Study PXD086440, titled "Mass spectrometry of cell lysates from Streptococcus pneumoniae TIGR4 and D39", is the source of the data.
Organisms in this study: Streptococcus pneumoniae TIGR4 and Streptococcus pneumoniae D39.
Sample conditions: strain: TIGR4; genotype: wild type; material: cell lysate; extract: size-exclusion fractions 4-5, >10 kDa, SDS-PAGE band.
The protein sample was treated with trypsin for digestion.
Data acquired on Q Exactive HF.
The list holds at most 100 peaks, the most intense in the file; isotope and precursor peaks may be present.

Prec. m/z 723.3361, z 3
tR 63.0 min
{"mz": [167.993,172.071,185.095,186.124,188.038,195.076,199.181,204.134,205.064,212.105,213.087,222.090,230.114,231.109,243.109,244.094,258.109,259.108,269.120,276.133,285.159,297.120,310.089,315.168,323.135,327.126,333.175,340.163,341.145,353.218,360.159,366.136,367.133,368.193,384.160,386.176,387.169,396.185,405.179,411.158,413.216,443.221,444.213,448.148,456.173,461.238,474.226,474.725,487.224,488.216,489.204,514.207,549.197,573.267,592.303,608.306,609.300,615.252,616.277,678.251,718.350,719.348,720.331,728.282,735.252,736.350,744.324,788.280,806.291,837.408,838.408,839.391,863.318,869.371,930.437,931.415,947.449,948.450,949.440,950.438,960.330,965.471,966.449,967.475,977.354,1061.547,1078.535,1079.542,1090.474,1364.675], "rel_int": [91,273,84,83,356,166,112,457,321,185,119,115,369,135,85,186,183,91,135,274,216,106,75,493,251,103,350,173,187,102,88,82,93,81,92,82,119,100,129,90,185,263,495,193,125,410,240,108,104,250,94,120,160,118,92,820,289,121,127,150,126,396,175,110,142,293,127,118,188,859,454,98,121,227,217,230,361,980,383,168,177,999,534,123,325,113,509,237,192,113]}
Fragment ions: y2 = 204.134 | y3 = 333.175 | y4 = 461.238 | y5 = 608.306 | y6 = 736.350 | y7 = 837.408 | y8 = 965.471 | y9 = 1078.535 | b2 = 205.064 | b4 = 448.148 | b5 = 549.197 | b6 = 678.251 | b7 = 735.252 | b8 = 806.291 | b9 = 863.318 | b10 = 977.354 | y2-H2O = 186.124 | y3-H2O = 315.168 | y4-H2O = 443.221 | y4-NH3 = 444.213 | y6-H2O = 718.350 | y6-NH3 = 719.348 | y8-H2O = 947.449 | y8-NH3 = 948.450 | y8-H2O²⁺ = 474.226 | y9-NH3 = 1061.547 | b8-H2O = 788.280 | b10-NH3 = 960.330 | int(GN) = 172.071 | int(QT) = 230.114 | int(AGN) = 243.109 | int(QD) = 244.094 | int(QE) = 258.109 | int(QF) = 276.133 | int(FQE) = 405.179 | y8-H2O²⁺ isotope = 474.725 | y7 isotope = 838.408 | y9 isotope = 1079.542
Best hit: GM[Oxidation]QDTEGAGNLIQTQFQEGK
Match probability: 99%
Chemical formula: C89H142N26O35S | Theoretical neutral mass: 2166.9852 Da | Matched intensity: 61% | Organism: Streptococcus pneumoniae | Order not shown by the fragments: G1-M2, Q3-D4, G19-K20